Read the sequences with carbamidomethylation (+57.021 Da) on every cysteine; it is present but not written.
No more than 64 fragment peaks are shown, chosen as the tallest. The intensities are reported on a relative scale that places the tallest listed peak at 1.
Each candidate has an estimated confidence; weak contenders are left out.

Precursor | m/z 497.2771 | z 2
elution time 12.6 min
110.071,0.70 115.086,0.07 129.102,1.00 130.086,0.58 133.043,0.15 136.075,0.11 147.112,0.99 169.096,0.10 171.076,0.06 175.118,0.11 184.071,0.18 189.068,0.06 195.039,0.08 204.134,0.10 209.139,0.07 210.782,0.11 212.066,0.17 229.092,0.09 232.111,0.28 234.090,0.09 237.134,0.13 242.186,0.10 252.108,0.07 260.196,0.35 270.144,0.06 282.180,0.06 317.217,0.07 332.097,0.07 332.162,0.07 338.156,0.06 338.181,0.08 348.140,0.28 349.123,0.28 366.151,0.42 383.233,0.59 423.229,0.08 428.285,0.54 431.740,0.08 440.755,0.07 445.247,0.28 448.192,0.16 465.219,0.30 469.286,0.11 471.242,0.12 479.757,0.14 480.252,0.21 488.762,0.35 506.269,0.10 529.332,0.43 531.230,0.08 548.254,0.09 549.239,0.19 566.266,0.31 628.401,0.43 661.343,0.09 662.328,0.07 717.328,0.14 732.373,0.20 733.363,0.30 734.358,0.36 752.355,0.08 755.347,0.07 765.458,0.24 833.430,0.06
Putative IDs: {"NNHVTPALK": 0.99}
Chemical formula: C43H72N14O13
Monoisotopic mass: 992.5403 Da
Precursor neutral mass: 992.540 Da
Order not shown by the fragments: none
Peak annotations: imm. H (110.071), y1-18 (129.102), y1-17 (130.086), y1 (147.112), int(PA) (169.096), int(HV-28) (209.139), b2-17 (212.066), b2 (229.092), int(HV) (237.134), y2-18 (242.186), int(NH) (252.108), y2 (260.196), int(TPA) (270.144), int(PAL) (282.180), b6^2 (332.162), a3 (338.156), int(HVT) (338.181), b3-18 (348.140), b3-17 (349.123), b3 (366.151), y7^2 (383.233), y4 (428.285), y8-17^2 (431.740), b4-17 (448.192), b4 (465.219), parent-17^2 (488.762), y5 (529.332), b5-18 (548.254), b5-17 (549.239), b5 (566.266), y6 (628.401), b7-17 (717.328), b7 (734.358), y7 (765.458)

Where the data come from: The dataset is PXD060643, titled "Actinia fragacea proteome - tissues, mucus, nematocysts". The sample analysed here came from Actinia fragacea. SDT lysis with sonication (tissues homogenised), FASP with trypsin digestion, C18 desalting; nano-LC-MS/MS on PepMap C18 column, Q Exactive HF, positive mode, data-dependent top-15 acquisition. Sample conditions: material: nematocysts; extract: SDT buffer protein extract, trypsin digest. The digesting enzyme was trypsin. Spectra from Q Exactive HF.